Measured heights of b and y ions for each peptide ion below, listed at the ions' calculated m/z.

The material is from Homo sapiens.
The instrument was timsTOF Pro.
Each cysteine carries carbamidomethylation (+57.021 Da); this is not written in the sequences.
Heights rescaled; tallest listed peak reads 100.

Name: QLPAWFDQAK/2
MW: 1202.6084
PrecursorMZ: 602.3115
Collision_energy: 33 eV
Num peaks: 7
339.203 56 b3
346.208 67 y3
461.235 44 y4
608.304 82 y5
794.383 28 y6
865.420 49 y7
962.473 100 y8

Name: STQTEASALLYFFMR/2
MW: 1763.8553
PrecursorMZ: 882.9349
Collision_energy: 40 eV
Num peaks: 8
317.146 89 b3
453.228 100 y3
618.273 86 b6
763.360 54 y5
876.444 86 y6
989.528 48 y7
1060.565 79 y8
1147.597 37 y9

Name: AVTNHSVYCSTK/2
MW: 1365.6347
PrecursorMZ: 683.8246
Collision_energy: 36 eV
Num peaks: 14
272.160 30 b3
335.193 79 y3
495.223 65 y4
610.294 100 b6
658.286 53 y5
709.363 54 b7
757.355 39 y6
844.387 98 y7
872.426 52 b8
981.446 56 y8
1032.457 80 b9
1095.489 7 y9
1196.536 18 y10
1220.536 69 b11

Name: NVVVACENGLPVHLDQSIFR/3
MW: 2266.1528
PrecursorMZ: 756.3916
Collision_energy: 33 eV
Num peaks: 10
313.187 76 b3
522.303 73 y4
650.362 100 y5
765.389 81 y6
892.941 54 y15^2
928.460 70 y16^2
973.494 22 b18^2
977.994 69 y17^2
1027.528 79 y18^2
1211.653 75 y10

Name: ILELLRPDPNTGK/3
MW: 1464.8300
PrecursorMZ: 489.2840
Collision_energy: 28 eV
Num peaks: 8
305.182 51 y3
516.278 81 y5
620.338 100 y11^2
676.880 71 y12^2
728.357 67 y7
884.458 49 y8
997.543 30 y9
1110.627 6 y10

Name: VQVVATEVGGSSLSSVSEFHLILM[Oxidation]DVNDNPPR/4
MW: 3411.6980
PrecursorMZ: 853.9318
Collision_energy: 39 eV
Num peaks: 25
228.134 74 b2
327.203 46 b3
426.271 31 b4
497.308 84 b5
598.356 51 b6
650.322 71 y11^2
712.337 38 y6
727.398 40 b7
775.393 29 y13^2
811.406 51 y7
826.467 64 b8
913.449 62 y15^2
926.433 14 y8
940.510 68 b10
956.965 100 y16^2
1006.499 46 y17^2
1073.468 60 y9
1093.531 63 y19^2
1150.073 46 y20^2
1186.552 61 y10
1193.589 48 y21^2
1237.105 65 y22^2
1294.126 49 y24^2
1500.790 60 b16
1549.779 7 y13